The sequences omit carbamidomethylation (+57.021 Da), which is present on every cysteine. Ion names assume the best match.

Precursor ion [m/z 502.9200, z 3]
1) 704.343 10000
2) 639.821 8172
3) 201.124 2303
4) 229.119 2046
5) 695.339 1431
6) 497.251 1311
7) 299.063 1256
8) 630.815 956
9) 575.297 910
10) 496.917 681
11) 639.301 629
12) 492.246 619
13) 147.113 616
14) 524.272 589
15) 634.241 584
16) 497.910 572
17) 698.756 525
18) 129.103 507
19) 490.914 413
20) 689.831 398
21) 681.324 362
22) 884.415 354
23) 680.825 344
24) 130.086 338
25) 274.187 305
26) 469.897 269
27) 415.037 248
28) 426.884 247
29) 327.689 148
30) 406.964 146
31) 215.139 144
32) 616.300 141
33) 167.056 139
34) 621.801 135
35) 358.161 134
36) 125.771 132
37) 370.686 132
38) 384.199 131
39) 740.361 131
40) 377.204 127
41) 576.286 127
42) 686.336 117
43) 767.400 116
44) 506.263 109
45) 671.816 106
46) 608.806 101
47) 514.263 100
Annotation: 147.11 [y_1 +K], 377.20 [y_3 +TE], 524.27 [y_4 +F], 639.30 [y_5 +D], 767.40 [y_6 +K], 384.20 [y_6^2], 497.25 [y_8^2 +PE], 575.30 [y_9^2 +R], 639.82 [y_10^2 +E], 426.88 [y_10^3], 704.34 [y_11^2 +E], 469.90 [y_11^3], 229.12 [b_2 +VE], 358.16 [b_3 +E], 514.26 [b_4 +R], 740.36 [b_6 +PE], 370.69 [b_6^2], 492.25 [b_8^2 +KD], 616.30 [b_10^2 +FT], 680.83 [b_11^2 +E], 129.10 [y_1-18], 130.09 [y_1-17], 506.26 [y_4-18], 630.82 [y_10-18^2], 695.34 [y_11-18^2], 671.82 [b_11-18^2], 201.12 [a_2], 496.92 [prec-18^3], 681.32 [b_11^2 13C]
Potential peptides: {"VEERPEKDFTEK": "near certain"}
Modified residues: none
Precursor error: +1.3 ppm
Explained intensity: 85%
Cleavages seen: 10 of 11
Protein match: Leucine-rich repeat flightless-interacting protein 1 (LRRFIP1, Q32MZ4)
Location: 84-95
Measured neutral mass: 1505.738 Da
Order not shown by the fragments: P5-E6

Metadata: The biological material was derived from Homo sapiens. The proteins underwent trypsin digestion. These are HCD spectra.